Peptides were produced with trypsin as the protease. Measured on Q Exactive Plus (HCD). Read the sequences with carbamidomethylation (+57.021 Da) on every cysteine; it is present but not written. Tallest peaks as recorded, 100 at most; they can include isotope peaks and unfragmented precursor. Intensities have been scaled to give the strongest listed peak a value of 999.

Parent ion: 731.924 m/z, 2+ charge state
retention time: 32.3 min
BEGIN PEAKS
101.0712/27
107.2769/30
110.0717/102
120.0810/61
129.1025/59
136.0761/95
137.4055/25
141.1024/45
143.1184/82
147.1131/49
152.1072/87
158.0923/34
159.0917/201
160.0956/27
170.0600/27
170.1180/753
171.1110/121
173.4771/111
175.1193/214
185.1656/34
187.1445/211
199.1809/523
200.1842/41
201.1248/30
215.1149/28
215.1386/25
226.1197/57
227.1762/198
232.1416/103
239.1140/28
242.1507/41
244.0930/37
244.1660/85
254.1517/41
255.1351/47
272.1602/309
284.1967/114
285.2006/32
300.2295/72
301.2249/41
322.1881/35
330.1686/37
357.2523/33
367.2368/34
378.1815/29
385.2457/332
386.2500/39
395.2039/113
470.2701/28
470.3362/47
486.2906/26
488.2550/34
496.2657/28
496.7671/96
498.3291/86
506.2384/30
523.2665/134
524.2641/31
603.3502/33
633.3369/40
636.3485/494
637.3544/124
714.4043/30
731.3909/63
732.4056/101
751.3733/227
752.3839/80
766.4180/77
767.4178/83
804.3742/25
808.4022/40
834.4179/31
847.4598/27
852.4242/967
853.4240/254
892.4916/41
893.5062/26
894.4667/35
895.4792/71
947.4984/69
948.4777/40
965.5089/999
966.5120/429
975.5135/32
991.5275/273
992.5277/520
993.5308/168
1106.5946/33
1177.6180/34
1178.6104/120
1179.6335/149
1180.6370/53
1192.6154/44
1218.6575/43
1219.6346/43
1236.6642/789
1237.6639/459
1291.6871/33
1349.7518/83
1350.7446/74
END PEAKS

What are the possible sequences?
{"ILGK[hydroxyisobutyryl]LTDIQYGR": "highly likely"}

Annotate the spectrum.
y1 175.1193, y2 232.1416, y3 395.2039, y4 523.2665, y5 636.3485, y6 751.3733, y7 852.4242, y8 965.5089, y9 1179.6335, y10 1236.6642, y11 1349.7518, b2 227.1762, b3 284.1967, b4 498.3291, y1-NH3 158.0923, y2-NH3 215.1149, y3-NH3 378.1815, y4-NH3 506.2384, y7-H2O 834.4179, y8-H2O 947.4984, y8-NH3 948.4777, y10-H2O 1218.6575, y10-NH3 1219.6346, a2 199.1809, a4 470.3362, internal LT-CO 187.1445, internal LT 215.1386, internal IQ 242.1507, internal GK[hydroxyisobutyryl]-CO 244.1660, internal GK[hydroxyisobutyryl] 272.1602, internal LTD 330.1686, internal LGK[hydroxyisobutyryl] 385.2457, internal GK[hydroxyisobutyryl]LT 486.2906, imm Q 101.0712, imm Y 136.0761, a2 isotope 200.1842, b3 isotope 285.2006, internal LGK[hydroxyisobutyryl] isotope 386.2500, y5 isotope 637.3544, y7 isotope 853.4240, y8 isotope 966.5120, y9 isotope 1180.6370, y10 isotope 1237.6639, y11 isotope 1350.7446

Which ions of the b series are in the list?
b2, b3 and b4.

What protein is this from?
Branched-chain-amino-acid aminotransferase, cytosolic (Bcat1, P24288), residues 365 to 376.

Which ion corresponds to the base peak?
The signal at m/z 965.5089 corresponds to y8, namely the last 8 residues (LTDIQYGR), charge 1+.

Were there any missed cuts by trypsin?
Zero missed sites.